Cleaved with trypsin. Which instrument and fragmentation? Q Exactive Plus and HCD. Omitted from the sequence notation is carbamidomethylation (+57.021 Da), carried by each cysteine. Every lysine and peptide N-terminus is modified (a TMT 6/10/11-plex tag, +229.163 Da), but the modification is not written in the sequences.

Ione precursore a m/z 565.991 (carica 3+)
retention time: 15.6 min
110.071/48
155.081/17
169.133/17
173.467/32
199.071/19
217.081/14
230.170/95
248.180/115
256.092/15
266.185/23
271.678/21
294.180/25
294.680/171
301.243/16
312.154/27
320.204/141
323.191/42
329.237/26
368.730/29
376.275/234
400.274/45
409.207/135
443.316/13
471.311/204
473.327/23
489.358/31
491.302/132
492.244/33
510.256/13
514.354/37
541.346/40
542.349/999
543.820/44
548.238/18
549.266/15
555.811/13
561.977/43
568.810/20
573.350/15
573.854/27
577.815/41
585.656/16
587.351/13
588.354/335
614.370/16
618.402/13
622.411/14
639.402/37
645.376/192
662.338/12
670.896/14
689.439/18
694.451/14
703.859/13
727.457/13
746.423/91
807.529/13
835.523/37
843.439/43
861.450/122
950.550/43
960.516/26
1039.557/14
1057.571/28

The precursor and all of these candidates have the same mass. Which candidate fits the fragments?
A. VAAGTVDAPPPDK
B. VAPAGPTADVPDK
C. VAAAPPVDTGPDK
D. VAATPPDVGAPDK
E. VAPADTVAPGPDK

C = VAAAPPVDTGPDK. Matched b and y ions by option: 7 for A, 6 for B, 18 for C, 7 for D and 8 for E.

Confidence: confident
Matched peaks:
155.081: internal GP
199.071: internal DT-H2O
217.081: internal DT
230.170: whole tag
294.180: internal PPV
294.680: y3^2+
301.243: a1
312.154: internal PVD
323.191: y4^2+
329.237: b1
376.275: y1
400.274: b2
409.207: internal PPVD
443.316: a3
471.311: b3
491.302: y2
510.256: internal PPVDT
514.354: a4
542.349: b4
568.810: y9-H2O^2+
577.815: y9^2+
588.354: y3
639.402: b5
645.376: y4
746.423: y5
807.529: a7
835.523: b7
843.439: y6-H2O
861.450: y6
950.550: b8
960.516: y7
1039.557: y8-H2O
1057.571: y8